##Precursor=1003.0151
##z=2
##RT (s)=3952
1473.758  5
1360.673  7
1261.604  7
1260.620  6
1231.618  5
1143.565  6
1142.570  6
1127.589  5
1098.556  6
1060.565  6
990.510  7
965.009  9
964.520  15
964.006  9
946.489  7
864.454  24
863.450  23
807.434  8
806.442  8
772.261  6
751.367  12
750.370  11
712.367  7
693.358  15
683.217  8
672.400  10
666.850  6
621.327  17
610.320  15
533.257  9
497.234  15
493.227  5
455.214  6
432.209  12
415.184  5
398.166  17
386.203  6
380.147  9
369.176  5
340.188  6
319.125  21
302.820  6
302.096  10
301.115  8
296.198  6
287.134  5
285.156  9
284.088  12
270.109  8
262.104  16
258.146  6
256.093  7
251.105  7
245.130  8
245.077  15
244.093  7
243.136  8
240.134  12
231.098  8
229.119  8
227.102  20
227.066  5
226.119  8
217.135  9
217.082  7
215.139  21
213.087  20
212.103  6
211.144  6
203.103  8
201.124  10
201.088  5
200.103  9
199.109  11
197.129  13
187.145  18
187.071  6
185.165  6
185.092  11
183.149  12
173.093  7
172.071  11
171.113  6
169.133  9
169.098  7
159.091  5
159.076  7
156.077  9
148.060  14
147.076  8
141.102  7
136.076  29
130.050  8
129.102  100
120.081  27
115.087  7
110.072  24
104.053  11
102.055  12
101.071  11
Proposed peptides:
  LEKSYELPDGQVITIGNE - 0.99
PTMs: none | Bonds covered: 10 of 17 | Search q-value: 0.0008 | Order taken from the database: L1-E2, K3-Y5, P8-Q11, V12-I13
Fragment assignments: 136.076 imm. Y, 864.454 b7 13C, 863.450 b7, 215.139 a2, 319.125 y3, 621.327 b5, 398.166 PDGQ internal, 262.104 y2, 610.320 PDGQVI internal, 245.077 y2-17, 497.234 PDGQV internal, 148.060 y1, 102.055 imm. E, 432.209 y4, 750.370 b6, 101.071 imm. Q, 302.096 y3-17, 285.156 GQV internal, 533.257 y5, 380.147 SYE internal, 301.115 y3-18, 130.050 y1-18, 243.136 b2, 270.109 PDG internal, 244.093 y2-18, 455.214 ELPD internal, 340.188 ELP internal, 1260.620 b11, 1143.565 y11 13C, 1142.570 y11, 386.203 TIGN internal, 493.227 SYEL internal, 415.184 y4-17

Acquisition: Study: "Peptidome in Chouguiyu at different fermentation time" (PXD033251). Sampled organism(s): Siniperca chuatsi. The sample: material: fermented fish (Chouguiyu); treatment: spontaneous fermentation; time: 8 days fermentation; extract: peptide extract (0.01 M HCl, ethanol deproteinised). A protease was not used on the sample before the peptides were measured. The fragmentation method was HCD, and the measurements were made on Q Exactive HF.